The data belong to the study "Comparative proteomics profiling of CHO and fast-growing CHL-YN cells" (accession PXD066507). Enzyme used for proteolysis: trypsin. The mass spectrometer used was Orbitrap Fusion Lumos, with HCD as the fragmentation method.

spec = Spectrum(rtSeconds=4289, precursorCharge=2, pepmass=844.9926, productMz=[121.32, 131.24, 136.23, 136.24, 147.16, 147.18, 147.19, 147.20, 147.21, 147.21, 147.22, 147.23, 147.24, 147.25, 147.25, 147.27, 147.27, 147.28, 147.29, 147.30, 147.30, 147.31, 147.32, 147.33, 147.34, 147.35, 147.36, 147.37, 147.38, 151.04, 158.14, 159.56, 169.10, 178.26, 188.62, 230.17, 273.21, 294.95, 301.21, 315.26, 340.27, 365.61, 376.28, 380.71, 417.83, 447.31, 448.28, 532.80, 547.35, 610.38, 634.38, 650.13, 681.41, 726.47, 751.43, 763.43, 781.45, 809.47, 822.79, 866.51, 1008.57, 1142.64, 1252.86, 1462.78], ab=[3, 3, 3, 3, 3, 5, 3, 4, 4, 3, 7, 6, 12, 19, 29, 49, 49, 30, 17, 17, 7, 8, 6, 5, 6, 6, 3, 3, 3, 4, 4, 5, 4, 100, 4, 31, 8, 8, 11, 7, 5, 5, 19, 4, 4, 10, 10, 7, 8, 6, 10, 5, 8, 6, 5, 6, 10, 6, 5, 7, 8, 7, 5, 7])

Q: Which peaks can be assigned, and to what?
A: 376.28 is y(1)+ +K(+229.16) | 447.31 is y(2)+ +A | 610.38 is y(3)+ +Y | 681.41 is y(4)+ +A | 809.47 is y(5)+ +Q | 1142.64 is y(8)+ +SFV | 301.21 is b(1)+ +(+229.16)-A | 448.28 is b(2)+ +F | 547.35 is b(3)+ +V | 634.38 is b(4)+ +S | 781.45 is b(5)+ +F | 1008.57 is b(7)+ +VQ | 763.43 is b(5)-H2O+ | 273.21 is a(1)+ | 230.17 is cleaved tag

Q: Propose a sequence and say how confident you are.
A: (+229.16)-AFVSFVQAYAK(+229.16)
P(correct): 0.99
Not ruled out: -